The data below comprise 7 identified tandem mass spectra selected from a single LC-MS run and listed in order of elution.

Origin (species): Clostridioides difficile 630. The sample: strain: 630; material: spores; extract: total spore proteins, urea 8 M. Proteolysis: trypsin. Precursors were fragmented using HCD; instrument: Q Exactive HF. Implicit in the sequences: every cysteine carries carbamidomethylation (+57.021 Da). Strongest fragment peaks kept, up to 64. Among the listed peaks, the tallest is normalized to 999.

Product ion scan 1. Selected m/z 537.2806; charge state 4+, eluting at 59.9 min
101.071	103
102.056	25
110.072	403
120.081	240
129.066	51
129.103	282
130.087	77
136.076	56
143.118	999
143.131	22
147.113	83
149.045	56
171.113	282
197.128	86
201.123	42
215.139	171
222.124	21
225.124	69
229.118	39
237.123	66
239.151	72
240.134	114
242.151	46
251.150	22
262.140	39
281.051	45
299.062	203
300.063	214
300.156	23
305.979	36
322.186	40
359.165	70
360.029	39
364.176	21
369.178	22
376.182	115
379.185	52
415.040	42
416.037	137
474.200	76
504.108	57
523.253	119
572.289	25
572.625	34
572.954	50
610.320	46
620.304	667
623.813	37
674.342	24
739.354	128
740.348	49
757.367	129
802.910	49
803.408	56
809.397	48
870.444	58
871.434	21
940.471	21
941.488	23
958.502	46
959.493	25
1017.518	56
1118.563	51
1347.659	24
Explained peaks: 147.113 -> y(1); 262.140 -> y(2); 376.182 -> y(3); 523.253 -> y(4); 620.304 -> y(5); 757.367 -> y(6); 379.185 -> y(6)++; 870.444 -> y(7); 1017.518 -> y(8); 1118.563 -> y(9); 623.813 -> y(11)++; 1347.659 -> y(12); 674.342 -> y(12)++; 802.910 -> y(14)++; 171.113 -> b(2); 300.156 -> b(3); 129.103 -> y(1)-H2O; 130.087 -> y(1)-NH3; 739.354 -> y(6)-H2O; 803.408 -> b(15)-NH3++; 143.118 -> a(2); 129.066 -> int(GA); 201.123 -> int(VE-CO); 229.118 -> int(VE); 242.151 -> int(IQ); 251.150 -> int(LH); 474.200 -> int(PFND); 101.071 -> Imm-Q; 102.056 -> Imm-E; 110.072 -> Imm-H; 120.081 -> Imm-F
Proposed peptides:
1. AVEIQKETGATFLHPFNDK with an M+1 precursor (confidence 99%)
Mods: none

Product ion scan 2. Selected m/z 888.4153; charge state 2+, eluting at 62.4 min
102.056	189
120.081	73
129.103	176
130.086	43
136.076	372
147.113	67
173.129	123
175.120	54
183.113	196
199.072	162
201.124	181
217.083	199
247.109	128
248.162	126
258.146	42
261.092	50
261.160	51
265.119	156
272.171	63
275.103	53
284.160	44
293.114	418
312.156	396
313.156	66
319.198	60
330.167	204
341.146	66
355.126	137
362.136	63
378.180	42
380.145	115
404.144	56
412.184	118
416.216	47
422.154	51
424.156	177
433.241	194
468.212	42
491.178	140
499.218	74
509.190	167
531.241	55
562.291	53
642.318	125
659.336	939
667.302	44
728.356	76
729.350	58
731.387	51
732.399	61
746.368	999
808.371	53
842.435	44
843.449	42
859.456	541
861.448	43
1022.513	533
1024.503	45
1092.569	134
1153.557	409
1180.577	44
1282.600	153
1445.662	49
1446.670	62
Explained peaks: 147.113 -> y(1); 248.162 -> y(2); 319.198 -> y(3); 433.241 -> y(4); 659.336 -> y(6); 746.368 -> y(7); 859.456 -> y(8); 1022.513 -> y(9); 1153.557 -> y(10); 1282.600 -> y(11); 1445.662 -> y(12); 201.124 -> b(2); 330.167 -> b(3); 129.103 -> y(1)-H2O; 130.086 -> y(1)-NH3; 416.216 -> y(4)-NH3; 728.356 -> y(7)-H2O; 729.350 -> y(7)-NH3; 842.435 -> y(8)-NH3; 183.113 -> b(2)-H2O; 312.156 -> b(3)-H2O; 173.129 -> a(2); 199.072 -> int(SE-H2O); 217.083 -> int(SE); 261.092 -> int(EM); 265.119 -> int(EY-CO); 275.103 -> int(EY-H2O); 293.114 -> int(EY); 341.146 -> int(PEN); 362.136 -> int(SEY-H2O); 380.145 -> int(SEY); 404.144 -> int(EYE-H2O); 412.184 -> int(PENA); 422.154 -> int(EYE); 424.156 -> int(YEM); 509.190 -> int(SEYE); 102.056 -> Imm-E; 136.076 -> Imm-Y; 1446.670 -> y(12) iso1
Proposed peptides:
1. LSEYEMYISPENATK with an M+1 precursor (confidence 99%)
Mods: none

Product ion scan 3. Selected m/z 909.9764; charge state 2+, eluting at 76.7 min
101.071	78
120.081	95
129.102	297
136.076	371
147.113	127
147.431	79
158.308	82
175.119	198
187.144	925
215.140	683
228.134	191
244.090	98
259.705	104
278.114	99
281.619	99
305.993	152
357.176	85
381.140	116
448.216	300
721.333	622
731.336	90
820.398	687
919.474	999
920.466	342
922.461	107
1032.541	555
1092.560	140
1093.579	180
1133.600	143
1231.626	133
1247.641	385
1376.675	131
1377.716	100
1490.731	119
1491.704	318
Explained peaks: 175.119 -> y(1); 448.216 -> y(4); 721.333 -> y(6); 820.398 -> y(7); 919.474 -> y(8); 1032.541 -> y(9); 1133.600 -> y(10); 1247.641 -> y(11); 1376.675 -> y(12); 1490.731 -> y(13); 215.140 -> b(2); 187.144 -> a(2); 228.134 -> int(IN); 357.176 -> int(INE)
Proposed peptides:
1. TIINENTIVVCIGTDR with an M+1 precursor (confidence 99%)
Mods: only the fixed ones

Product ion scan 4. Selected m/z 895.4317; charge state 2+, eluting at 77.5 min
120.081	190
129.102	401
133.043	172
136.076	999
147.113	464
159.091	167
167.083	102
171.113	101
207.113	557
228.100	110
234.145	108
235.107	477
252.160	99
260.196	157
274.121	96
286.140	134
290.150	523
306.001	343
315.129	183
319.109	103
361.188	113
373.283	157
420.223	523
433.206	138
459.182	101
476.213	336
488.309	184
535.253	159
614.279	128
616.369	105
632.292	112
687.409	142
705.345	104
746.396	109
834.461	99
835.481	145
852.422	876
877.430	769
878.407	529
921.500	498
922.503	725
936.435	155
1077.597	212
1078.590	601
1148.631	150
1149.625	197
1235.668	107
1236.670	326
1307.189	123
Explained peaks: 147.113 -> y(1); 260.196 -> y(2); 373.283 -> y(3); 488.309 -> y(4); 616.369 -> y(5); 687.409 -> y(6); 834.461 -> y(7); 921.500 -> y(8); 1077.597 -> y(10); 1148.631 -> y(11); 1235.668 -> y(12); 235.107 -> b(2); 129.102 -> y(1)-H2O; 207.113 -> a(2); 315.129 -> int(AQD); 319.109 -> int(TGC); 120.081 -> Imm-F; 133.043 -> Imm-C(cam); 136.076 -> Imm-Y; 922.503 -> y(8) iso1; 1149.625 -> y(11) iso1; 1236.670 -> y(12) iso1
Proposed peptides:
1. YATGCSAGVSFAQDILK with an M+2 precursor (confidence 90%)
Mods: only the fixed ones

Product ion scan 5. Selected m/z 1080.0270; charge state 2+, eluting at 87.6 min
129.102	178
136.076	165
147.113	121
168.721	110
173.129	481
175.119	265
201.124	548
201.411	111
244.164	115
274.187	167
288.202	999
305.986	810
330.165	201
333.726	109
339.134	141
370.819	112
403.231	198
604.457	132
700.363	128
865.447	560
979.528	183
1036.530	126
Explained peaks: 175.119 -> y(1); 288.202 -> y(2); 403.231 -> y(3); 865.447 -> y(7); 201.124 -> b(2); 330.165 -> b(3); 173.129 -> a(2); 136.076 -> Imm-Y
Proposed peptides:
1. SLEYTNENTQISDFIDLR with an M+1 precursor (confidence 85%)
Mods: none

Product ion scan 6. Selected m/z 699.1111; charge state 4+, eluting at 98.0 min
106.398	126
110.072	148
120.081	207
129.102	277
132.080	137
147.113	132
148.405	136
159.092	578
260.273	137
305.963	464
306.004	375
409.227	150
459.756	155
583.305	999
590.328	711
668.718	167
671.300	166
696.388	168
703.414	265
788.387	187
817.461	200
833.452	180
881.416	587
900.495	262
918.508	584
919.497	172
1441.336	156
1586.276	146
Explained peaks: 147.113 -> y(1); 583.305 -> y(5); 696.388 -> y(6); 833.452 -> y(7); 788.387 -> y(14)++; 881.416 -> y(15)++; 590.328 -> b(6); 703.414 -> b(7); 817.461 -> b(8); 409.227 -> b(8)++; 918.508 -> b(9); 459.756 -> b(9)++; 129.102 -> y(1)-H2O; 900.495 -> b(9)-H2O; 110.072 -> Imm-H; 120.081 -> Imm-F; 159.092 -> Imm-W
Proposed peptides:
1. KGGTFVLNTIWDQAGLEEHLPAHMK with an M+1 precursor (confidence 90%)
Mods: none

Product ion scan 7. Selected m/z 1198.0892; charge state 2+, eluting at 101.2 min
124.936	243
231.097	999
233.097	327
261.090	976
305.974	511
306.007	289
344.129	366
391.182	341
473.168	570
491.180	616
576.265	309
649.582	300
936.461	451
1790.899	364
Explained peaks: 391.182 -> y(3); 936.461 -> y(8); 1790.899 -> y(16); 261.090 -> b(2); 491.180 -> b(4); 344.129 -> b(3)-H2O; 473.168 -> b(4)-H2O; 233.097 -> a(2); 231.097 -> int(ET)
Proposed peptides:
1. METEIPTTVEVLDGFIDLDEK with an M+1 precursor (confidence 90%)
Mods: none